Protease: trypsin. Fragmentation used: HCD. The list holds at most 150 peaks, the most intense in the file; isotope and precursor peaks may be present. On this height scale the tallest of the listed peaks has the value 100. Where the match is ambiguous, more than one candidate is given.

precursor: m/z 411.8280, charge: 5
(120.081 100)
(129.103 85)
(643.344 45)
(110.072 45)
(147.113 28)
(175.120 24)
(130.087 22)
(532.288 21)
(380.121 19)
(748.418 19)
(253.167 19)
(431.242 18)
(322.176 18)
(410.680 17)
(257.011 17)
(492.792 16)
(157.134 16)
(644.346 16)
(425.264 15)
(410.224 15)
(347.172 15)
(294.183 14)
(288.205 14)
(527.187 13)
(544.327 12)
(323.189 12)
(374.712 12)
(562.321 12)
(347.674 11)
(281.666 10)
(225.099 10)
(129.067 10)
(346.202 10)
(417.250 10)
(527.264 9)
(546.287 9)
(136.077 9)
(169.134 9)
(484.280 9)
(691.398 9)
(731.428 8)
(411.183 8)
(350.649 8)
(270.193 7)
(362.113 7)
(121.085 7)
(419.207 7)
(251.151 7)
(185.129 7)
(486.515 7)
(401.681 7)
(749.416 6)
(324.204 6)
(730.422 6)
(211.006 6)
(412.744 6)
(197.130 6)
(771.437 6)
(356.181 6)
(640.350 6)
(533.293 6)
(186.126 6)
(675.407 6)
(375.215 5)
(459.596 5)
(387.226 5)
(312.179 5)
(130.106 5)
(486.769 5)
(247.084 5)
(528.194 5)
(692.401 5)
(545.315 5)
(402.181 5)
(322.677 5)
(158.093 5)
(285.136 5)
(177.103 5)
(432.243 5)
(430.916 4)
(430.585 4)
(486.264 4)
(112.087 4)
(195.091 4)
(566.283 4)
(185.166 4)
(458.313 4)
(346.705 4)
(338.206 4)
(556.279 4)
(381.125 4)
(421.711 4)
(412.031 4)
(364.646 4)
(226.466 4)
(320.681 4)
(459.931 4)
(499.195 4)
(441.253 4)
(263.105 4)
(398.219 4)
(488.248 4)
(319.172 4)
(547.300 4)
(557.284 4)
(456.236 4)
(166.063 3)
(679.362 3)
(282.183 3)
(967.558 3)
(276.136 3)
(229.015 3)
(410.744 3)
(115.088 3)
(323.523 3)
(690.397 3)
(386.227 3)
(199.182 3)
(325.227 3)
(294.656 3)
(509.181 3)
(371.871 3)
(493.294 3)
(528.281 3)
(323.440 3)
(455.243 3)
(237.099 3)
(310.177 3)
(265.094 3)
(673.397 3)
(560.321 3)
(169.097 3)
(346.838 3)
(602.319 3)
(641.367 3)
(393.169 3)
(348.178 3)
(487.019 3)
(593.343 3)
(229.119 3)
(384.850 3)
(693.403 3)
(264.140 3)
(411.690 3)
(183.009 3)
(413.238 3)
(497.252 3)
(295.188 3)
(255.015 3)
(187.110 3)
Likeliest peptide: LRFDFSHGKPVKPEELR 0.99
Modified residues: none; Intensity explained: 34%; Backbone bonds with an ion: 11 of 16; Observed mass: 2054.104 Da; Order taken from the database: L1-R2, F3-D4, H7-K9, P10-V11
What each peak is:
| m/z | ion |
|---|---|
| 120.081 | immonium F |
| 643.344 | y5 |
| 110.072 | immonium H |
| 175.120 | y1 |
| 532.288 | b4 |
| 253.167 | b2-NH3 |
| 322.176 | y5++ |
| 644.346 | y5 M+1 |
| 288.205 | y2 |
| 323.189 | y8+++ |
| 417.250 | y3 |
| 546.287 | y4 |
| 484.280 | y8++ |
| 270.193 | b2 |
| 121.085 | immonium F M+1 |
| 419.207 | int RFD |
| 771.437 | y6 |
| 533.293 | b4 M+1 |
| 459.596 | y12+++ |
| 322.677 | y5++ M+1 |
| 158.093 | y1-NH3 |
| 430.916 | y11+++ M+1 |
| 430.585 | y11+++ |
| 112.087 | immonium R-NH3 |
| 459.931 | y12+++ M+1 |
| 679.362 | b5 |
| 967.558 | y8 |
| 323.523 | y8+++ M+1 |
| 386.227 | y6++ |
| 325.227 | int KPV |
| 528.281 | y4-H2O |
Further peaks fit a co-eluting peptide: AGFIHFK (2+), giving b2 129.067, y1 147.113, b3 276.136, y2 294.183, y3 431.242, y4 544.327, y5 691.398, y6 748.418